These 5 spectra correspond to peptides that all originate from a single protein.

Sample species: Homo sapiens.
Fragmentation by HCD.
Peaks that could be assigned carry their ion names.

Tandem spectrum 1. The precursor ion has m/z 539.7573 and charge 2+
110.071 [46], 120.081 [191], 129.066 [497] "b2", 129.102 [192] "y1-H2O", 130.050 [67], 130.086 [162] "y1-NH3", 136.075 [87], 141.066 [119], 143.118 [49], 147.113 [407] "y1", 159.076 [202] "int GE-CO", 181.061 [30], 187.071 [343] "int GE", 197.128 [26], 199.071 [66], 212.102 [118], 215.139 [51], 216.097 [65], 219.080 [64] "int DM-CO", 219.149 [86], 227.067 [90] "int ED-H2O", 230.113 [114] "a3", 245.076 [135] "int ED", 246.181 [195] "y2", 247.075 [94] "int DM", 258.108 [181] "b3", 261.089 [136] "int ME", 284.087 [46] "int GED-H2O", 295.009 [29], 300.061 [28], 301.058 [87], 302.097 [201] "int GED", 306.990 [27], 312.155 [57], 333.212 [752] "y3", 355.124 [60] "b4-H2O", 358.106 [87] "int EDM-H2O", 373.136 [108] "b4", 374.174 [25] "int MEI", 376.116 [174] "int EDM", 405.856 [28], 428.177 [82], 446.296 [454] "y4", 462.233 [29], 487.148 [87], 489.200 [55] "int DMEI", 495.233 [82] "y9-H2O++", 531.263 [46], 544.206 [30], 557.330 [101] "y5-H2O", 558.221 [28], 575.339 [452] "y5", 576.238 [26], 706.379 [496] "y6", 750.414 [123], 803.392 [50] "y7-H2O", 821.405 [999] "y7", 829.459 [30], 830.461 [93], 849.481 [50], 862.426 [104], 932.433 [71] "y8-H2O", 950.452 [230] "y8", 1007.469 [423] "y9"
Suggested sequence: AGEDMEISVK [99%]

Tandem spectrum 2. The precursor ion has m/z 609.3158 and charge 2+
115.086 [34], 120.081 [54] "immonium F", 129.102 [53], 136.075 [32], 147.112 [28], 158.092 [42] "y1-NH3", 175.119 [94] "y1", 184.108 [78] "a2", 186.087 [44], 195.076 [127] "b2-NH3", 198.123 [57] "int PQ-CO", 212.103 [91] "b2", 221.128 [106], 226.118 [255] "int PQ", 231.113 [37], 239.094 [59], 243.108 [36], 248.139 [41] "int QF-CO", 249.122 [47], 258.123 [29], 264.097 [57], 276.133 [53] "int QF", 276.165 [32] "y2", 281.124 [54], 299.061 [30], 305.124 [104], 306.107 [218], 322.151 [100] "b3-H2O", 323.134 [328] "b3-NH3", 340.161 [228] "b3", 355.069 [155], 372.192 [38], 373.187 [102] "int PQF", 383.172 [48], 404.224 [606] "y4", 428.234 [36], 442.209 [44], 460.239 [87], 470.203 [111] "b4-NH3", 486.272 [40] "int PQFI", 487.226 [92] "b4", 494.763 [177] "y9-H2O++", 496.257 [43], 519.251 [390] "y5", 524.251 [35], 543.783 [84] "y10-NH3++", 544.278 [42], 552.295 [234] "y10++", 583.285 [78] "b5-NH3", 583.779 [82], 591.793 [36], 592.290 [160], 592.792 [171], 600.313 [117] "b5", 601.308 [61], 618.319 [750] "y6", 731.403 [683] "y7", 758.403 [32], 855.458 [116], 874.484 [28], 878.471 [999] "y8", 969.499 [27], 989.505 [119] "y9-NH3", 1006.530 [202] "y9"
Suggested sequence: NPQFIVDGATR [99%]

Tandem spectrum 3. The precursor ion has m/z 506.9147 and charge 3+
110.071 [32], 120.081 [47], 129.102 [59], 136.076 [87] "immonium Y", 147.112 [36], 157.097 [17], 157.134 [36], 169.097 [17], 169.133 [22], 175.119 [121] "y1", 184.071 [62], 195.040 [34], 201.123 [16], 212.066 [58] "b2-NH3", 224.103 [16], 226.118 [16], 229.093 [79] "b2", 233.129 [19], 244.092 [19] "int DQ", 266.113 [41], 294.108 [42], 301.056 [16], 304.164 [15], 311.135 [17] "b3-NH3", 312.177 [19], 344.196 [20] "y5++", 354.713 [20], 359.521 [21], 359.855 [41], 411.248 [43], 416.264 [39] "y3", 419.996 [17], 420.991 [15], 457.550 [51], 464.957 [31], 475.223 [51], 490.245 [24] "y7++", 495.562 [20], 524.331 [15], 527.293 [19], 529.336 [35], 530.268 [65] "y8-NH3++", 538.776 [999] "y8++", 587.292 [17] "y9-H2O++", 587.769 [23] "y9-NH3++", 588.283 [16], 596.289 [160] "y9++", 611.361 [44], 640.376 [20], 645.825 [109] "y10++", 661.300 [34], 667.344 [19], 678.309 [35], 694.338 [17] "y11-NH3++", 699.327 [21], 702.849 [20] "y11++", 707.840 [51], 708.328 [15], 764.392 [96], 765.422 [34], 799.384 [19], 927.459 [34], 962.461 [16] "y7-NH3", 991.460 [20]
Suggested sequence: NNVDPYERDQLR [99%]

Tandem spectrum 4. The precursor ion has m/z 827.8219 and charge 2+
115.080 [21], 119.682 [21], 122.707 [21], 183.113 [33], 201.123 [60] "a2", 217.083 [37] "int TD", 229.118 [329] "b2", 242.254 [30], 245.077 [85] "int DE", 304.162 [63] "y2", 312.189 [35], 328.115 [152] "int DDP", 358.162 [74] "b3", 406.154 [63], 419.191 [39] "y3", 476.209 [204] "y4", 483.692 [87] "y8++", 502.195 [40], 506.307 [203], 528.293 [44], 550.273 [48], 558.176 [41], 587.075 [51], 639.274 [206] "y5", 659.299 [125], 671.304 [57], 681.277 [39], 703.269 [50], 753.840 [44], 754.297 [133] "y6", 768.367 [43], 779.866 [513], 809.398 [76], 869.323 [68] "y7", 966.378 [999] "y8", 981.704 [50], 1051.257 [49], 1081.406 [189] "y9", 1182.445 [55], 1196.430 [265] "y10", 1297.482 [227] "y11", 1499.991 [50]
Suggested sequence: LDETDDPDDYGDRE [99%]

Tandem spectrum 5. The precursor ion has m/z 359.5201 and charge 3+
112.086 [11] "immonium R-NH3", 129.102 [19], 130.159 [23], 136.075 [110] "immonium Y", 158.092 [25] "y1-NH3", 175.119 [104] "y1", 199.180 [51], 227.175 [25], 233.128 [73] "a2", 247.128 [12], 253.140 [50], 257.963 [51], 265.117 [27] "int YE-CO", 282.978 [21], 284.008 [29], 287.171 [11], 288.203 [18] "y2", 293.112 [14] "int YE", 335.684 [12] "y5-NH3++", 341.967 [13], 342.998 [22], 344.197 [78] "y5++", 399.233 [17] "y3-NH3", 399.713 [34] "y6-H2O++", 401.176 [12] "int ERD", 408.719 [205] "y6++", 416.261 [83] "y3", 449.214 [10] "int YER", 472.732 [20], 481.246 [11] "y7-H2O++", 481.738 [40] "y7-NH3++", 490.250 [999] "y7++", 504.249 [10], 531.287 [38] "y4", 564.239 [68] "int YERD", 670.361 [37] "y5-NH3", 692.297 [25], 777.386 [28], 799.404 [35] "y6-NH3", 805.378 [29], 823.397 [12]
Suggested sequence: PYERDQLR [99%]

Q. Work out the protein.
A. Calpain-1 catalytic subunit (CAPN1, P07384).

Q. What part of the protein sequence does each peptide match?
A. NPQFIVDGATR (94-104), NNVDPYERDQLR (315-326), PYERDQLR (319-326), LDETDDPDDYGDRE (401-414), AGEDMEISVK (555-564).

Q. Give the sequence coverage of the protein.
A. 7% coverage, from 47 of 714 residues.